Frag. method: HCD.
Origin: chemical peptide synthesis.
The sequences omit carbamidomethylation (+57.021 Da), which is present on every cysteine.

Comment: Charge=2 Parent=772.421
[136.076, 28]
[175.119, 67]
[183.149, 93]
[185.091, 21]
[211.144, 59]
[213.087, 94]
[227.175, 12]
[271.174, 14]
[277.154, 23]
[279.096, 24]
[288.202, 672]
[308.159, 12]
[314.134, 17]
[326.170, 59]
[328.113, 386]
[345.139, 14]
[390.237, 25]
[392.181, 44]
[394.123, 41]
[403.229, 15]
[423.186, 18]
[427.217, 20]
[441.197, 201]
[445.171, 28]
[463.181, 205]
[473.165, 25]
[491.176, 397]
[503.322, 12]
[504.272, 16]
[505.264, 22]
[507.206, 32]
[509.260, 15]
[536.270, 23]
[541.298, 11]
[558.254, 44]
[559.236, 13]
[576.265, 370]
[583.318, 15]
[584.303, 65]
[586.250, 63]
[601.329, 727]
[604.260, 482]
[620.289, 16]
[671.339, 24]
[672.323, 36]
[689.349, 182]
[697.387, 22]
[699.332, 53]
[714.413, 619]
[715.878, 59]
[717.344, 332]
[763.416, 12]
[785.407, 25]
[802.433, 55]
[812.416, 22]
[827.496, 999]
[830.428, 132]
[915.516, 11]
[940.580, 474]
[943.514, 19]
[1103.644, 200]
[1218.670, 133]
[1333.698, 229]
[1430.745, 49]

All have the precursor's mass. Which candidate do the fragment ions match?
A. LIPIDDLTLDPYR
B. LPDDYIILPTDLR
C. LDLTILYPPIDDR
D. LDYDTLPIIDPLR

Option B: LPDDYIILPTDLR. Matching b and y ions: 4 for A, 20 for B, 3 for C and 6 for D.

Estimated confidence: secure
Labelled peaks: imm Y (136.076) | y1 (175.119) | a2 (183.149) | int. PD-CO (185.091) | b2 (211.144) | int. PD (213.087) | int. II (227.175) | y2-NH3 (271.174) | int. YI (277.154) | int. DY (279.096) | y2 (288.202) | b3-H2O (308.159) | int. PTD (314.134) | b3 (326.170) | int. PDD (328.113) | int. YII (390.237) | int. DYI (392.181) | int. DDY (394.123) | y3 (403.229) | b4-H2O (423.186) | int. LPTD (427.217) | b4 (441.197) | int. PDDY (491.176) | int. YIIL (503.322) | y4 (504.272) | int. DYII (505.264) | int. DDYI (507.206) | a5 (576.265) | y5-H2O (583.318) | y5-NH3 (584.303) | b5-H2O (586.250) | y5 (601.329) | b5 (604.260) | a6 (689.349) | y6-NH3 (697.387) | b6-H2O (699.332) | y6 (714.413) | y12^2 (715.878) | b6 (717.344) | precursor-H2O^2 (763.416) | a7 (802.433) | b7-H2O (812.416) | y7 (827.496) | b7 (830.428) | a8 (915.516) | y8 (940.580) | b8 (943.514) | y9 (1103.644) | y10 (1218.670) | y11 (1333.698) | y12 (1430.745)